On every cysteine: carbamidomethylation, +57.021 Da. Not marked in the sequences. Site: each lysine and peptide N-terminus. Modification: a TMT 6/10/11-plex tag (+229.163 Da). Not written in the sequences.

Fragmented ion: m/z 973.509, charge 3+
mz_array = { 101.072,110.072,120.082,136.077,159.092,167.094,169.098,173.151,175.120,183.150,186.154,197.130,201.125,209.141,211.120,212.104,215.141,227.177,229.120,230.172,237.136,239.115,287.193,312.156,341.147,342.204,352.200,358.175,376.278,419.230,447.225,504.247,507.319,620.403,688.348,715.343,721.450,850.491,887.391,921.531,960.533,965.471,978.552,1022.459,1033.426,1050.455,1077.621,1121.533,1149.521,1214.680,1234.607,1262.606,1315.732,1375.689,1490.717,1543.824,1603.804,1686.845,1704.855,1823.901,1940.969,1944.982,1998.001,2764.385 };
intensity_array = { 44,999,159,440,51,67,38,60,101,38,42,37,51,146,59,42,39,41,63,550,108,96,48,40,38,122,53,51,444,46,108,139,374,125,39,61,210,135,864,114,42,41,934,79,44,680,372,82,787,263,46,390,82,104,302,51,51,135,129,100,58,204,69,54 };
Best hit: GCGPNGDYVLLDLTHVGAETIMK
ID confidence: almost certain
Formula: C122[13C]8H210N30[15N]2O39S2 | Share of listed intensity explained: 90% | From protein: Succinate dehydrogenase flavoprotein subunit (sdhA, Q0K8F9) | Organism: Cupriavidus necator | Observed mass: 2917.505 Da
Fragment annotation:
- Imm-H, 110.07
- y7, 978.55
- b7, 887.39
- b9, 1149.52
- b8, 1050.46
- whole tag, 230.17
- y1, 376.28
- Imm-Y, 136.08
- b10, 1262.61
- y2, 507.32
- y8, 1077.62
- b12, 1490.72
- y9, 1214.68
- y4, 721.45
- internal HV-CO, 209.14
- b3, 504.25
- b14-H2O, 1686.85
- y5, 850.49
- b14, 1704.86
- y3, 620.40
- internal LLD, 342.20
- y6, 921.53
- internal HV, 237.14
- b2, 447.23
- b11, 1375.69
- b15-H2O, 1823.90
- internal TH, 239.12
- a9, 1121.53
- y10, 1315.73
- a8, 1022.46
- b17, 1998.00
- internal LD, 229.12
- b5, 715.34
- internal TH-CO, 211.12
- b16, 1940.97
- internal LTH, 352.20
- internal LD-CO, 201.13
- b13, 1603.80
- b1, 287.19
- a10, 1234.61
- a2, 419.23
- b8-NH3, 1033.43
- y7-H2O, 960.53
- internal PN, 212.10
- internal LL, 227.18
- internal LT, 215.14
- internal LT-H2O, 197.13

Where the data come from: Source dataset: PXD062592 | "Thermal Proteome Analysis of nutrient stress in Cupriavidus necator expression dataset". The sample originates from Cupriavidus necator H16. Sample conditions: strain: H16; material: cells. The proteins underwent trypsin digestion. Note that the instrument was Q Exactive. Charge deconvolution was applied to those fragments whose charge was readable.